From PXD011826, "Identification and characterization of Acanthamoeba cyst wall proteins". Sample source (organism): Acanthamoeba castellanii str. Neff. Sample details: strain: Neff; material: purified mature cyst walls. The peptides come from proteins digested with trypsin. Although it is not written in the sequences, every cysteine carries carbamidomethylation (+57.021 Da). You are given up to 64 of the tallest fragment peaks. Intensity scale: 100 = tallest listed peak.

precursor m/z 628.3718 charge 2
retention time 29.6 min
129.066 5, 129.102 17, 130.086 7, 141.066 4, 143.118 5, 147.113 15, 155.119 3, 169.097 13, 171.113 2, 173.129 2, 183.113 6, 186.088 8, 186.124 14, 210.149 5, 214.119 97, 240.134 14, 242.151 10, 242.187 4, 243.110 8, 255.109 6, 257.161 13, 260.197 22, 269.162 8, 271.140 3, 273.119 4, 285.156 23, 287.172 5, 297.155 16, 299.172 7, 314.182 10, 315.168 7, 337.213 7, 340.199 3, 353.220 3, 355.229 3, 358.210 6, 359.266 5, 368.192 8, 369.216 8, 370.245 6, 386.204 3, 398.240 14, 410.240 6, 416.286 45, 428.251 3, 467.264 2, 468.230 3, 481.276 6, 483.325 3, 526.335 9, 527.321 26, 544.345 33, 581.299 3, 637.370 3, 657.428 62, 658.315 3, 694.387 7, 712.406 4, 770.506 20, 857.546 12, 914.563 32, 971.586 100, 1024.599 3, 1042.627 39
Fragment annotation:
y(1) +K: 147.11
y(2) +L: 260.20
y(3) +V: 359.27
y(4) +G: 416.29
y(5) +Q: 544.35
y(6) +I: 657.43
y(8) +SI: 857.55
y(9) +G: 914.56
y(10) +G: 971.59
y(11) +A: 1042.63
b(3) +GGV: 214.12
b(4) +A: 285.16
b(9): 712.41
y(1)-18: 129.10
y(1)-17: 130.09
y(2)-18: 242.19
y(5)-17: 527.32
b(8)-18: 581.30
b(9)-18: 694.39
a(3): 186.12
a(4): 257.16
int. AG: 129.07
int. VA-28: 143.12
int. VA: 171.11
int. QG: 186.09
int. IQ: 242.15
int. AGGS: 273.12
int. IQG: 299.17
int. GGSI: 315.17
int. IQGV: 398.24
Potential peptides:
- GGVAGGSIIQGVLK	99%
Molecular formula: C55H98N16O17; Calculated mass: 1254.7296 Da; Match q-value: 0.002; Order taken from the database: G1-V3, S7-I8